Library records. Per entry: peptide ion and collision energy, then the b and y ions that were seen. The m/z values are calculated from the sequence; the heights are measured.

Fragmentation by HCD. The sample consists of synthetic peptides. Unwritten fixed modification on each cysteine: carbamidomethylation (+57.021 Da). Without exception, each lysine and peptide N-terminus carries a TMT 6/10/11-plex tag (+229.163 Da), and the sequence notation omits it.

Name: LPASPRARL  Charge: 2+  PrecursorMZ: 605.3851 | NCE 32
BEGIN PEAKS
288.203 [10] <y2>
343.254 [440] <b1>
359.240 [20] <y3>
434.262 [70] <y8^2>
511.344 [10] <b3>
539.838 [999] <b8^2>
598.376 [30] <b4>
612.394 [10] <y5>
867.516 [280] <y8>
END PEAKS

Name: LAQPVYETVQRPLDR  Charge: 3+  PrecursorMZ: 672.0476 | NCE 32
BEGIN PEAKS
175.119 [939] <y1>
290.146 [30] <y2>
328.696 [20] <y5^2>
343.254 [220] <b1>
392.725 [10] <y6^2>
414.291 [190] <b2>
442.259 [20] <y7^2>
492.783 [370] <y8^2>
500.283 [240] <y4>
542.350 [739] <b3>
557.304 [20] <y9^2>
638.836 [40] <y10^2>
656.384 [10] <y5>
688.370 [20] <y11^2>
736.896 [300] <y12^2>
738.471 [310] <b5>
757.930 [160] <b11^2>
784.442 [20] <y6>
800.926 [80] <y13^2>
836.444 [320] <y14^2>
862.998 [30] <b13^2>
901.534 [70] <b6>
920.512 [999] <b14^2>
984.559 [10] <y8>
1030.577 [130] <b7>
1113.601 [40] <y9>
1131.625 [40] <b8>
1230.693 [20] <b9>
1276.664 [10] <y10>
END PEAKS

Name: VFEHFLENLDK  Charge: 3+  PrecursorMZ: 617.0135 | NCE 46
BEGIN PEAKS
329.239 [290] <b1>
371.708 [609] <b4^2>
376.276 [360] <y1>
445.242 [40] <b5^2>
476.307 [310] <b2>
491.303 [160] <y2>
604.387 [60] <y3>
605.350 [999] <b3>
718.430 [50] <y4>
742.409 [160] <b4>
847.472 [30] <y5>
889.477 [10] <b5>
960.556 [10] <y6>
END PEAKS

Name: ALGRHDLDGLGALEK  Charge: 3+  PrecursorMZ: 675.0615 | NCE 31
BEGIN PEAKS
301.207 [20] <b1>
314.211 [50] <b4^2>
376.276 [130] <y1>
382.740 [40] <b5^2>
414.291 [20] <b2>
440.254 [340] <b6^2>
496.796 [40] <b7^2>
505.318 [140] <y2>
554.309 [999] <b8^2>
582.820 [70] <b9^2>
618.402 [90] <y3>
627.414 [20] <b4>
639.362 [210] <b10^2>
667.873 [90] <b11^2>
689.440 [60] <y4>
698.885 [20] <y11^2>
703.391 [130] <b12^2>
746.461 [190] <y5>
759.933 [90] <b13^2>
805.447 [30] <y13^2>
824.454 [90] <b14^2>
859.545 [30] <y6>
861.989 [50] <y14^2>
879.500 [20] <b6>
916.567 [480] <y7>
1031.593 [50] <y8>
1107.611 [40] <b8>
1144.677 [120] <y9>
1259.704 [30] <y10>
1277.716 [10] <b10>
1396.763 [20] <y11>
END PEAKS

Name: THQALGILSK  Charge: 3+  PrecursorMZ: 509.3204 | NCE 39
BEGIN PEAKS
234.642 [40] <b2^2>
288.700 [10] <y3^2>
298.671 [999] <b3^2>
331.218 [40] <b1>
334.190 [739] <b4^2>
376.276 [220] <y1>
390.732 [100] <b5^2>
419.243 [340] <b6^2>
463.308 [559] <y2>
468.277 [440] <b2>
576.392 [440] <y3>
596.335 [90] <b3>
667.372 [100] <b4>
689.476 [60] <y4>
746.497 [210] <y5>
780.457 [30] <b5>
837.478 [100] <b6>
930.619 [10] <y7>
END PEAKS